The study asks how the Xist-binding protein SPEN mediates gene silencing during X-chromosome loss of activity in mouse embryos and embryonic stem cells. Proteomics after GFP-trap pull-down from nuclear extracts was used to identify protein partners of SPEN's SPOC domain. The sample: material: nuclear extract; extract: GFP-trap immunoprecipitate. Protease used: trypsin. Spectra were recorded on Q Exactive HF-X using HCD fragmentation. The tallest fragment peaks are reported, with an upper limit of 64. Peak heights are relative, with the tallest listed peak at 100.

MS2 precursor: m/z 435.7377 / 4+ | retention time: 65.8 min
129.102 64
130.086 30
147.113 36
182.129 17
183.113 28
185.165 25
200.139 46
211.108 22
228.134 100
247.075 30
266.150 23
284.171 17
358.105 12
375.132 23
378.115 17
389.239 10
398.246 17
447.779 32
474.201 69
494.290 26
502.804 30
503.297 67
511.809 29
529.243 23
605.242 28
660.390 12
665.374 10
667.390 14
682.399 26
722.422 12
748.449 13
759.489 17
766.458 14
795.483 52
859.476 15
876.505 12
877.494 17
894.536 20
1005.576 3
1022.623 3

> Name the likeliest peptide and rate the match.
VQMDMLQVLLREHK
Confidence in the match: 99%

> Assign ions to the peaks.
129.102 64 y1-H2O+
130.086 30 y1-NH3+
147.113 36 y1+
182.129 17 ?
183.113 28 ?
185.165 25 ?
200.139 46 a2+
211.108 22 b2-NH3+
228.134 100 b2+
247.075 30 int MD
266.150 23 ?
284.171 17 y2+
358.105 12 ?
375.132 23 int QMD
378.115 17 int MDM
389.239 10 y6-H2O++
398.246 17 y6++
447.779 32 y7++
474.201 69 b4+
494.290 26 ?
502.804 30 y8-H2O++
503.297 67 y8-NH3++
511.809 29 y8++
529.243 23 ?
605.242 28 b5+
660.390 12 ?
665.374 10 y5-NH3+
667.390 14 ?
682.399 26 y5+
722.422 12 ?
748.449 13 ?
759.489 17 ?
766.458 14 ?
795.483 52 y6+
859.476 15 ?
876.505 12 ?
877.494 17 ?
894.536 20 ?
1005.576 3 y8-NH3+
1022.623 3 ?

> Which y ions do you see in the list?
y1, y2, y5, y6, y7 and y8.

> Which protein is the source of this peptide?
DNA polymerase delta catalytic subunit (Pold1, P52431), residues 453 to 466.

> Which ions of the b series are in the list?
b2, b4 and b5.